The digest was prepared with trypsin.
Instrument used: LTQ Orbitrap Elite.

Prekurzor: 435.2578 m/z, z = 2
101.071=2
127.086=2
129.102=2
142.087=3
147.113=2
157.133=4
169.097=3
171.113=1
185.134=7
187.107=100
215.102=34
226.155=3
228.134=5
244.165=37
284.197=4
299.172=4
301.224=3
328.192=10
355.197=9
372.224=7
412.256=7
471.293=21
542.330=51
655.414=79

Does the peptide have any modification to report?
No.

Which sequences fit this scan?
DVLAVQPK
Match probability: 99%

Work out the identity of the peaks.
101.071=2 Imm-Q
127.086=2 ?
129.102=2 y1-H2O
142.087=3 ?
147.113=2 y1
157.133=4 ?
169.097=3 ?
171.113=1 int. AV
185.134=7 ?
187.107=100 a2
215.102=34 b2
226.155=3 y2-H2O
228.134=5 int. VQ
244.165=37 y2
284.197=4 int. VLA
299.172=4 int. AVQ
301.224=3 ?
328.192=10 ?
355.197=9 y3-NH3
372.224=7 y3
412.256=7 int. LAVQ
471.293=21 y4
542.330=51 y5
655.414=79 y6

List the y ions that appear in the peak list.
y1, y2, y3, y4, y5 and y6.